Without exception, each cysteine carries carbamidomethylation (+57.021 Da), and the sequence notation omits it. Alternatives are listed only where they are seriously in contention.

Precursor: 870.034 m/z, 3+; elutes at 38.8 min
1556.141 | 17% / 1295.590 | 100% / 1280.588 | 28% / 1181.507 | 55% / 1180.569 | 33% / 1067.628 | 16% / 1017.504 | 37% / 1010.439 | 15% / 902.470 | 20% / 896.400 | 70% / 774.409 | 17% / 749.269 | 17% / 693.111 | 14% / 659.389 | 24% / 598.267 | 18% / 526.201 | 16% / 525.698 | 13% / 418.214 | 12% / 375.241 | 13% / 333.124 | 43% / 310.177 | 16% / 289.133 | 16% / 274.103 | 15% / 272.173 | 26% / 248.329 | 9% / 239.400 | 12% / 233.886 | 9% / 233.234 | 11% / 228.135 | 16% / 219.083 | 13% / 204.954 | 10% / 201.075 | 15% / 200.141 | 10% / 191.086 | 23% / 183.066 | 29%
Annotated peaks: {"310.18": "y2 +KY", "598.27": "y5 +GAC", "896.40": "y8 +PSN", "1010.44": "y9 +N", "1181.51": "y11 +GN", "1280.59": "y12 +V", "274.10": "b3 +TDG", "749.27": "b7-NH3"}
Peptide call: TDGACNFSGTGM[Oxidation]IVGNNPSNGACKY
Confidence: very likely, 90%
Molecular formula: C105H162N32O40S3
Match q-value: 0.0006
Order not fixed by the main ion series: T1-G3, A4-I13, G15-N16, P18-N20, G21-C23, K24-Y25
Probable co-eluting peptide: SMNIDYDQDGQVVTR (2+), giving b2 219.08, b3 333.12, y6 659.39, y7 774.41, y8 902.47, y9 1017.50, y10 1180.57, y11 1295.59

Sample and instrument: Sample details: organism: Arabidopsis thaliana; strain: Columbia; material: submerged culture medium; genotype: wild type; medium: B5 liquid medium with 1% sucrose; extract: Lys-C/trypsin digest. Enzyme used for proteolysis: trypsin. Spectra from Q Exactive, fragmentation method HCD.